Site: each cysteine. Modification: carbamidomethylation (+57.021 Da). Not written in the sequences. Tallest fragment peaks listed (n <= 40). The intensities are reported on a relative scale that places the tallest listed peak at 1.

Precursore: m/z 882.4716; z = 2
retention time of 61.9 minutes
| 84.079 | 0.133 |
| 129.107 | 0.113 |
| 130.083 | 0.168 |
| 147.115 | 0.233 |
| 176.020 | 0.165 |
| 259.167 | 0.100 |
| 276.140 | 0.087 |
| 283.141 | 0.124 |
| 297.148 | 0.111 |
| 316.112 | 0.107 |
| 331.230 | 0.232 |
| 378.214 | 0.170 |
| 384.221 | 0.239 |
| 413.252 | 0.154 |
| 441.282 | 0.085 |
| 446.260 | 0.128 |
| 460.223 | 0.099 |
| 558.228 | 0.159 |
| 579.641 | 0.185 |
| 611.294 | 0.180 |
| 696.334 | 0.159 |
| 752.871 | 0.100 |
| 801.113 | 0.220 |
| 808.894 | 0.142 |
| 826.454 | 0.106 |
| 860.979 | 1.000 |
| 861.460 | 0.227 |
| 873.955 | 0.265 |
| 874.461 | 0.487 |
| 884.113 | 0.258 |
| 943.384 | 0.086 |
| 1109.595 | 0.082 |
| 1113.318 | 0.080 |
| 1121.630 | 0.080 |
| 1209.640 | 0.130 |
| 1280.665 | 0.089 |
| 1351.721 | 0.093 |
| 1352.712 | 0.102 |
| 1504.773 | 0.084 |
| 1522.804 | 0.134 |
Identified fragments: 84.079 = imm K-NH3, 147.115 = y(1), 331.230 = y(3), 413.252 = b(3), 446.260 = y(4), 752.871 = b(13)²⁺, 873.955 = precursor-NH3²⁺, 874.461 = precursor-NH3²⁺+i, 1209.640 = y(10), 1280.665 = y(11), 1351.721 = y(12), 1504.773 = b(13), 1522.804 = y(13)
Possible peptides:
1. IQK[Carbamyl]AATYEEIKDAIK, fairly confident
Elemental formula: C78H130N20O26 | Monoisotopic mass: 1762.9465 Da | Precursor mass error: -10.1 ppm | Observed mass: 1762.929 Da

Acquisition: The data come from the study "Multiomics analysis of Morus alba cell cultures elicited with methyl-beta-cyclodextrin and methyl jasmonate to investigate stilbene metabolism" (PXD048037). The analysed material came from Morus alba. Sample conditions: material: suspension culture cells; extract: total protein, phenol extraction, tryptic digest. Digestion enzyme: trypsin. Instrument: 6550 iFunnel Q-TOF LC/MS (fragmentation by CID).